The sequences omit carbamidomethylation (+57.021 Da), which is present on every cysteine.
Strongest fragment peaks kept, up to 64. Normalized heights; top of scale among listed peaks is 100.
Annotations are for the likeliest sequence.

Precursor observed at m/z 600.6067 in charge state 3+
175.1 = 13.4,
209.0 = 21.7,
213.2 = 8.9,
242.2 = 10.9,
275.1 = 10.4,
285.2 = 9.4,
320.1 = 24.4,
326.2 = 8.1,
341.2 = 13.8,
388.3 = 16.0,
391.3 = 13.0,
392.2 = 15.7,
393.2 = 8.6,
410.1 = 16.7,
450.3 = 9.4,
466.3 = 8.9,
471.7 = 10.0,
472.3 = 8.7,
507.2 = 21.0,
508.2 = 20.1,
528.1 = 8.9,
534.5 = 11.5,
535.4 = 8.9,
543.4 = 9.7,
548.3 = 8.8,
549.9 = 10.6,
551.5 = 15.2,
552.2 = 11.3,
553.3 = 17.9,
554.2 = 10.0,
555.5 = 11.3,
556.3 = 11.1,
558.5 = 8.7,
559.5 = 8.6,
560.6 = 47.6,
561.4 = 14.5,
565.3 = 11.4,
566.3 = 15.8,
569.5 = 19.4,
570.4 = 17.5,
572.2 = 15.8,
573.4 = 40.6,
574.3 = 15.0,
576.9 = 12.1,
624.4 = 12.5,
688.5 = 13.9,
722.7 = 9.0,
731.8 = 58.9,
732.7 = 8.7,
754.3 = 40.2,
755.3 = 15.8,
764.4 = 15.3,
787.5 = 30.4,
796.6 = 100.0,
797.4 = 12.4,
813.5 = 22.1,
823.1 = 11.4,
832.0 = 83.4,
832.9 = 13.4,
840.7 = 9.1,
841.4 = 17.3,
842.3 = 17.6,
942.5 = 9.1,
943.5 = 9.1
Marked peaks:
- y_1+, 175.1
- y_4+, 569.5
- y_10++, 624.4
- y_11++, 688.5
- y_12++, 731.8
- y_13++, 796.6
- y_14++, 832.0
- b_2+, 209.0
- b_4++, 213.2
- b_5+, 553.3
- b_14++, 813.5
- y_6-NH3+, 764.4
- y_13-H2O++, 787.5
Leading candidate: HAESQYSSEPDRTHR
Estimated confidence: 99%
Modified residues: none | Chemical formula: C73H110N26O28 | Theoretical neutral mass: 1798.7983 Da | Precursor error: -0.0 ppm | Share of listed intensity explained: 37% | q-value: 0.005

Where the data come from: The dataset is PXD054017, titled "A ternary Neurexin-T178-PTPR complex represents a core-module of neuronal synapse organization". The study's record names Mus musculus and Rattus norvegicus. Cleavage enzyme: trypsin. The fragment scans are low resolution (about ±0.5 m/z).